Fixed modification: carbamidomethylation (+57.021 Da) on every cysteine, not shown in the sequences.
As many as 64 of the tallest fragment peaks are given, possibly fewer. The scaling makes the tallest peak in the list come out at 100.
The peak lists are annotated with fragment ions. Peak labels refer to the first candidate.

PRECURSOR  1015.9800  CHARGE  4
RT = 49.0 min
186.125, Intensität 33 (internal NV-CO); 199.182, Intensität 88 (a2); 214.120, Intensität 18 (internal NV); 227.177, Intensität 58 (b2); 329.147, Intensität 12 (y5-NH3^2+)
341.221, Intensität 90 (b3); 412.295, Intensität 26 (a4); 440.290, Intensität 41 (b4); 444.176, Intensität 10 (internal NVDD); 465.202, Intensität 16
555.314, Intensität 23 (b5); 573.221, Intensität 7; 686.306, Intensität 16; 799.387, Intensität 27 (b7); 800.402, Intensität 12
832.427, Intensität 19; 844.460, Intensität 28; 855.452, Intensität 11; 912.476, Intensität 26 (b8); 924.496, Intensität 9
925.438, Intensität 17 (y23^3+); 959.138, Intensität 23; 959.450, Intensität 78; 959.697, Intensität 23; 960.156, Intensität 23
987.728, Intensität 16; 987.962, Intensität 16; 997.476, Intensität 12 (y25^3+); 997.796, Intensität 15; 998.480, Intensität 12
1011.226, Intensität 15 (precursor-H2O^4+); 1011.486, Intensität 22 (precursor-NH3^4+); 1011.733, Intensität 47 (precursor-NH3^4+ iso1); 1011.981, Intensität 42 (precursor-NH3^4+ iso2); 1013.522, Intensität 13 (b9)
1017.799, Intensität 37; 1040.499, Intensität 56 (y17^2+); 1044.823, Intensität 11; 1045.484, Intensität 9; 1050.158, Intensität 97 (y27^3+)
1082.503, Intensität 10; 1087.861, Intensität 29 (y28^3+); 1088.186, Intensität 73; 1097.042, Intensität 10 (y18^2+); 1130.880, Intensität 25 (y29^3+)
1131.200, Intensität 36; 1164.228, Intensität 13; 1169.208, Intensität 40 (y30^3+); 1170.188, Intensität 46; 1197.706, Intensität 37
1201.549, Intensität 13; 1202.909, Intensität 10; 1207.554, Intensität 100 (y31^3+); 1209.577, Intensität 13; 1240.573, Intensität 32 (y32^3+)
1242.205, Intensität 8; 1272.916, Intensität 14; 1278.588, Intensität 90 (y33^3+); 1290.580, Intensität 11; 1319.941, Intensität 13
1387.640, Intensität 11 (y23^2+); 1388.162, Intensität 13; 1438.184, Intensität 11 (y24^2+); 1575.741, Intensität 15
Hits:
1. IINVDDEITGDTPMESHLPMPAIEHEHLNHYNSYK picked at isotope +1 (prob. 75%)
2. IINVDDEITGDTPMESHLPMPAIEHEHLNHYN[Deamidated]SYK (prob. 5%)
3. IINVDDEITGDTPMESHLPMPAIEHEHLN[Deamidated]HYNSYK (prob. 5%)
Source protein: Leucine-rich repeat-containing protein 4C (LRRC4C, Q9HCJ2); Residues: 568-602

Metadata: Organism(s): Homo sapiens. Fragmented using HCD.